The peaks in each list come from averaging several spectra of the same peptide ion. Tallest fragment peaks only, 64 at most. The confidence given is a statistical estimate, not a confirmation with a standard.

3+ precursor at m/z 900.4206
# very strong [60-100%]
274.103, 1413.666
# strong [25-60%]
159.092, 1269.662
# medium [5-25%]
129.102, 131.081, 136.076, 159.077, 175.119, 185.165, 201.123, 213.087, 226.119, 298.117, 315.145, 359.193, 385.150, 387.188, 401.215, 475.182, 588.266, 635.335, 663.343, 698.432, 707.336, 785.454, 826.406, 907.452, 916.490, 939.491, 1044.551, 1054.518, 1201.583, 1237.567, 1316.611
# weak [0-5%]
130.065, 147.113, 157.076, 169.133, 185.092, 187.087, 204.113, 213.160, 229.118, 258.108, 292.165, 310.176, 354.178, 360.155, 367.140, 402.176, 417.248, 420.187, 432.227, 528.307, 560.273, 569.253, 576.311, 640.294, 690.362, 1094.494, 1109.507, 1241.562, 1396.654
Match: YKPLSDSDWQELGASDPGLASGDYK (very likely, 90%)
PTMs: none; Theoretical neutral mass: 2698.2399 Da; Intensity explained: 13%; Backbone bonds with an ion: 8 of 24; Source protein: Outer membrane protein assembly factor BamC (bamC, P0A903)
Peak annotations: {"y1-H2O": 129.102, "immonium Y": 136.076, "y1": 147.113, "immonium W": 159.092, "b2": 292.165, "y2": 310.176, "y5": 569.253, "y6": 640.294, "y9": 907.452, "y11": 1109.507, "y13": 1237.567}

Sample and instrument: The sample was taken from Escherichia coli. The peptide ions were fragmented by HCD.